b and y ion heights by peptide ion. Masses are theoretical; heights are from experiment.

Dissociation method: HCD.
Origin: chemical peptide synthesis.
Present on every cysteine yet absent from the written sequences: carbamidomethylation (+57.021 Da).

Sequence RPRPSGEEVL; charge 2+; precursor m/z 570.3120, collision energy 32
132.102 9 y1
231.170 6 y2
254.161 11 b2
297.677 3 b5 2+
326.188 2 b6 2+
390.709 18 b7 2+
410.262 7 b3
455.230 100 b8 2+
504.765 32 b9 2+
730.362 7 y7
780.411 2 b7
886.463 7 y8
909.454 6 b8
983.516 21 y9

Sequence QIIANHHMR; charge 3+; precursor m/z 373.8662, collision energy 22
175.119 28 y1
222.113 13 y3 2+
290.642 20 y4 2+
306.159 12 y2
347.664 18 y5 2+
383.182 100 y6 2+
439.724 91 y7 2+
443.218 31 y3
496.266 12 y8 2+
580.277 10 y4

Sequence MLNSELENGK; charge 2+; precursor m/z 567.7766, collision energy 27
147.113 1 y1
204.134 4 y2
245.132 37 b2
318.177 8 y3
359.175 8 b3
445.714 3 y8 2+
446.207 3 b4
447.220 7 y4
502.256 5 y9 2+
560.304 15 y5
575.249 3 b5
688.333 1 b6
689.346 11 y6
776.378 29 y7
817.376 1 b7
890.421 100 y8
1003.505 17 y9

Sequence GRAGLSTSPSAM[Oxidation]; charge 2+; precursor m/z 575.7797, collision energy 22
166.053 63 y1
214.130 2 b2
237.090 29 y2
285.167 1 b3
324.122 3 y3
342.188 1 b4
365.696 1 b8 2+
414.222 2 b9 2+
421.175 96 y4
455.272 13 b5
457.738 2 b10 2+
493.257 12 b11 2+
508.207 20 y5
542.305 7 b6
609.255 4 y6
643.352 20 b7
696.287 8 y7
730.384 100 b8
827.437 1 b9
866.392 1 y9
914.469 28 b10
937.430 3 y10
985.506 77 b11